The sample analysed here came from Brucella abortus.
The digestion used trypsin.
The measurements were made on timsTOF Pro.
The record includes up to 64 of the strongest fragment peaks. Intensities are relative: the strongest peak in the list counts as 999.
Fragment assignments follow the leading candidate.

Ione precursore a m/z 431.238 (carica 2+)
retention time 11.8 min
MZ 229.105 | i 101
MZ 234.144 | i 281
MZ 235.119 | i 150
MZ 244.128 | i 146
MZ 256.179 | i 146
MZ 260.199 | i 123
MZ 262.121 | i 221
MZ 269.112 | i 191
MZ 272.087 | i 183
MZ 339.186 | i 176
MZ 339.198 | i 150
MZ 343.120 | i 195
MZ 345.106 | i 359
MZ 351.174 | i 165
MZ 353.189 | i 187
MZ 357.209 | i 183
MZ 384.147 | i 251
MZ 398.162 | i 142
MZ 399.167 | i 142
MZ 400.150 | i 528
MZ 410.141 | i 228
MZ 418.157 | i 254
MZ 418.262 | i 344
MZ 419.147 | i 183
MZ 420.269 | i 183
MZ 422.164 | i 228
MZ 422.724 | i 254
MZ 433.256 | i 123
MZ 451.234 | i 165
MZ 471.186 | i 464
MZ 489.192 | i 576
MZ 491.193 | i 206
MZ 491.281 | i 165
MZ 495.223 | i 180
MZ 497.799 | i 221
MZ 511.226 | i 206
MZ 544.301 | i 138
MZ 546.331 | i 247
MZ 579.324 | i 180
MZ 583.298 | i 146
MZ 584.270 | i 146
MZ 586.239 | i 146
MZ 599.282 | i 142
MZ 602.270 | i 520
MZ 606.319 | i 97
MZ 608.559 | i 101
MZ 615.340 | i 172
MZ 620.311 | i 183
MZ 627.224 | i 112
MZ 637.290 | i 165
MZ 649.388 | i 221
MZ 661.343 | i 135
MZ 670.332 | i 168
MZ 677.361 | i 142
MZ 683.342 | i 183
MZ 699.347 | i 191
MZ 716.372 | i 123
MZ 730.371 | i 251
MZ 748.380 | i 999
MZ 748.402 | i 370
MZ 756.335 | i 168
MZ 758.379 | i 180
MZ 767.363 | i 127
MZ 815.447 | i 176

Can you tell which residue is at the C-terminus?
Lysine, symbol K.

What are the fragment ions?
260.20 y2 +IK, 418.26 y4 +SA, 546.33 y5 +Q, 661.34 y6 +D, 748.38 y7 +S, 602.27 b6, 730.37 y7-H2O, 584.27 b6-H2O, 422.72 p-NH3++, 418.16 int SDQS

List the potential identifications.
LSDQSAIK [0.98]

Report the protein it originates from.
Surface antigen domain-containing protein (BruAb1_0440, Q57EU8), residues 71 to 78.

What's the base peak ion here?
That's y7 at m/z 748.380, in other words the last 7 residues (SDQSAIK), charge 1+.